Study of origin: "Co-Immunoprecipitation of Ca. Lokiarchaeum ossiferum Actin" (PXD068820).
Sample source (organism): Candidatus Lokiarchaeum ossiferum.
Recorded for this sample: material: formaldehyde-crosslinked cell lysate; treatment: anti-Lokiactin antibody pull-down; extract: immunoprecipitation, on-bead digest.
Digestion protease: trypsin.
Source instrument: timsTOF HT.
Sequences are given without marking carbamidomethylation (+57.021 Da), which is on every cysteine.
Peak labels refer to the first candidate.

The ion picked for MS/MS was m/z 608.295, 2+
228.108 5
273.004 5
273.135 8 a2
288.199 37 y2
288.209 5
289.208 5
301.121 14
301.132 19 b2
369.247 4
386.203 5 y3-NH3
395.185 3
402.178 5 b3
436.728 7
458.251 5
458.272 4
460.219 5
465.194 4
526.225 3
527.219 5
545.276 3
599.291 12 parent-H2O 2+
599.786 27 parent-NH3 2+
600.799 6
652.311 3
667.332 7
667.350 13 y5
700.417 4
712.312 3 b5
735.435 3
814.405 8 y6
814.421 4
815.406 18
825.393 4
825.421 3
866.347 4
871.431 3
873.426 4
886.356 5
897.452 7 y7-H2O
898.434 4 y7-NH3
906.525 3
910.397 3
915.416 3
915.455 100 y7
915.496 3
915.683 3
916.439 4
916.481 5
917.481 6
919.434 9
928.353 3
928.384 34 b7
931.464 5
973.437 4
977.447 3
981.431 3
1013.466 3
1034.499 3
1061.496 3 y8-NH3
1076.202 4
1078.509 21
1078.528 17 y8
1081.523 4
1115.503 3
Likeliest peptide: HYTFYTDLR
Match confidence: 99%
Modifications: none; Formula: C57H78N14O16; Backbone bonds with an ion: 6 of 8; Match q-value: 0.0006; Protein match: Actin, cytoplasmic 2 (NEF87_003313, A0ABY6HUK8); Residues: 90-98; Species: Candidatus Lokiarchaeum; Precursor neutral mass: 1214.575 Da; Order not fixed by the main ion series: T6-D7, L8-R9